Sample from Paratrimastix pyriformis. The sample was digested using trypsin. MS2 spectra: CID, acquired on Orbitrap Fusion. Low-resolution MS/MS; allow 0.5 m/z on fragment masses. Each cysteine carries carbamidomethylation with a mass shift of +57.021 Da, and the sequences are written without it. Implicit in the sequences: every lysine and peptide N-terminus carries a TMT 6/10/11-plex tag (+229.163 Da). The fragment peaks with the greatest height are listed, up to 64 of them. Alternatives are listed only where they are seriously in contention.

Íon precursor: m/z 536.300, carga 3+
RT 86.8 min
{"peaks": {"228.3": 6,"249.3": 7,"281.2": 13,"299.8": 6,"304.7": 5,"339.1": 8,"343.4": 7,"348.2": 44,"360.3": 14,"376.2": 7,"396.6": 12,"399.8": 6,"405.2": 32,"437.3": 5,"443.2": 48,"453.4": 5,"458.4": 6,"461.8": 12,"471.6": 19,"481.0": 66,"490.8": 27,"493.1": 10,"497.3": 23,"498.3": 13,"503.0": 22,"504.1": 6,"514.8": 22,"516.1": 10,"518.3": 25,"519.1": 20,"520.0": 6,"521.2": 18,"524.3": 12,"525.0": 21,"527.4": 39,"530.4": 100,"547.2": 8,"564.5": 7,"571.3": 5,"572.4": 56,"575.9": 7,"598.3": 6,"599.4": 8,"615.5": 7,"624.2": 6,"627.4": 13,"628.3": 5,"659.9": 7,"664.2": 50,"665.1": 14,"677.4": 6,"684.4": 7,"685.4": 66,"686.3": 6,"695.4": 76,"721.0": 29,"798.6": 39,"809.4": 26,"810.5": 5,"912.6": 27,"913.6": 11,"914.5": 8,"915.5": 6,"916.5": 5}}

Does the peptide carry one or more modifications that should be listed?
No.

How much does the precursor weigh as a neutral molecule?
1605.878 Da. Working: subtract the proton mass 1.00728 from the m/z, then multiply by 3.

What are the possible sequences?
LNDLLNPTHANR [high]

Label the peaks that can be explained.
249.3 y4++
299.8 y5++
343.4 b1+
348.2 y6++
360.3 y3+
405.2 y7++
461.8 y8++
497.3 y4+
518.3 y9++
530.4 p-H2O+++
572.4 b3+
575.9 y10++
598.3 y5+
659.9 b10++
677.4 y6-H2O+
685.4 b4+
686.3 b4+ iso1
695.4 y6+
798.6 b5+
809.4 y7+
810.5 y7+ iso1
912.6 b6+
913.6 b6+ iso1